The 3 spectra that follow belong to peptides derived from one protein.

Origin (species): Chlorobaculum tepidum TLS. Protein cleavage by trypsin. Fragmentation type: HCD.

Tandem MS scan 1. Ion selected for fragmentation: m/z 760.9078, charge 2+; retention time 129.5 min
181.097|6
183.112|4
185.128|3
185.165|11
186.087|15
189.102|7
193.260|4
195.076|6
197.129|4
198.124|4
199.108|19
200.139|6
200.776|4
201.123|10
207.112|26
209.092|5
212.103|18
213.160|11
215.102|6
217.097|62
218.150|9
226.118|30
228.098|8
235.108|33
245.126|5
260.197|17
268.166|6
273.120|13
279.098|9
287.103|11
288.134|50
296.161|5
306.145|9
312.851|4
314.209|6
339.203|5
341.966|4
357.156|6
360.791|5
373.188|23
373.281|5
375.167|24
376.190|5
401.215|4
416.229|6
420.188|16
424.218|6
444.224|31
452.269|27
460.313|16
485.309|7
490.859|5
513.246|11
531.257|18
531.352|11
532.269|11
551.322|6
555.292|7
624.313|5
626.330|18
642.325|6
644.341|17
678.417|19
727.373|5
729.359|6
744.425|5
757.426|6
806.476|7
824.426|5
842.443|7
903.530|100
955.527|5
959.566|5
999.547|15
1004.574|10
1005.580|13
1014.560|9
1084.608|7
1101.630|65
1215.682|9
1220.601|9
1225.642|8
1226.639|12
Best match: FSANPTPQFASIIK
Confidence: confident
Fragment assignments: y8 = 903.530, y10 = 1101.630, b2-H2O = 217.097, b3-H2O = 288.134, b2 = 235.108, int PQFA = 444.224, int PQ = 226.118, y8++ = 452.269, a2 = 207.112, int PQF = 373.188, int PT = 199.108, y6 = 678.417, int NP = 212.103, int PQFAS = 531.257, y2 = 260.197, int PQFASI = 644.341, y4 = 460.313, b4 = 420.188, int AN = 186.087, int SAN = 273.120, y5 = 531.352, y9 = 1004.574, int SI = 201.123, b3 = 306.145, y11 = 1215.682, y10-NH3 = 1084.608, y7 = 806.476, int PTPQ = 424.218, int PT-H2O = 181.097, y10++ = 551.322, int SII = 314.209, int PTPQFA = 642.325, int PTP = 296.161, y3 = 373.281, int PQ-CO = 198.124, int SI-H2O = 183.112

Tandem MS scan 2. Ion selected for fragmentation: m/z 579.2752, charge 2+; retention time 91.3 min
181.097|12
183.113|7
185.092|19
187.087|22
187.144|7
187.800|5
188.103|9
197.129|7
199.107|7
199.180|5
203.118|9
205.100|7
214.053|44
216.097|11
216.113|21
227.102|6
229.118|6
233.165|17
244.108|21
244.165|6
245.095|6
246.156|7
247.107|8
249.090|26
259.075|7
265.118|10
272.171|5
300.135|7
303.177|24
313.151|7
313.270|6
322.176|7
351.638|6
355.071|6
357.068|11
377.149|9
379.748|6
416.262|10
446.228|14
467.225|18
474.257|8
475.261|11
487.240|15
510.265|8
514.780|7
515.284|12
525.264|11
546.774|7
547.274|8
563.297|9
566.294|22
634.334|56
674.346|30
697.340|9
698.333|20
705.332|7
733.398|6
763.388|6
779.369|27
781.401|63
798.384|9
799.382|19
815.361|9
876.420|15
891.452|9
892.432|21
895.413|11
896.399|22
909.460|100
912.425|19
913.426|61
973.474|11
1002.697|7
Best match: TM[+15.9949]QFSMLGAR
Confidence: confident
Fragment assignments: y8 = 909.460, y7 = 781.401, y6 = 634.334, b2 = 249.090, y3 = 303.177, y8-NH3 = 892.432, b2-CH4SO = 185.092, y8-H2O++ = 446.228, y4 = 416.262, b3 = 377.149, y8-H2O = 891.452, p-CH4SO++ = 547.274, y2 = 246.156, b3-CH4SO = 313.151, y7-H2O = 763.388
Apparently also in the isolation window: GWNTMVYER (2+), giving b2 = 244.108, y3 = 467.225, y4 = 566.294, y6 = 798.384, y7 = 912.425

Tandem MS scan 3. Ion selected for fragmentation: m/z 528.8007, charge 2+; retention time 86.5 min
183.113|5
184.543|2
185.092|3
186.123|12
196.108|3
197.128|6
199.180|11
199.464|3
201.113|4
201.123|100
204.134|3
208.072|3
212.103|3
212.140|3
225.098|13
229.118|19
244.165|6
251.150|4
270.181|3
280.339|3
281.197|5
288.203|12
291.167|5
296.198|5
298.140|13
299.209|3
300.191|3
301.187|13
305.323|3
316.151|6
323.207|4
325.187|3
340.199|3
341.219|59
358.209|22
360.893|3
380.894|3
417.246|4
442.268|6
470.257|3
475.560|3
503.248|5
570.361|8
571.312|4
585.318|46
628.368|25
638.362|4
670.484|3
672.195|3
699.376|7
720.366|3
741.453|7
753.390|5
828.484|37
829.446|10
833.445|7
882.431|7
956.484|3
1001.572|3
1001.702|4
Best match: DISIVSTPPK
Confidence: confident
Fragment assignments: a2 = 201.123, y3 = 341.219, y8 = 828.484, y6 = 628.368, b2 = 229.118, b3-H2O = 298.140, y7 = 741.453, b3 = 316.151, y4 = 442.268, y2 = 244.165, y3-H2O = 323.207, int SIV = 300.191

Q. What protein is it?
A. Transcription-repair-coupling factor (mfd, Q8KEN4).

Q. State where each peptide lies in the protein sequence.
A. FSANPTPQFASIIK (26-39), TMQFSMLGAR (709-718), DISIVSTPPK (719-728).

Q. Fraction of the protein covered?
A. Sequence coverage is 3% (34 of 1113 residues).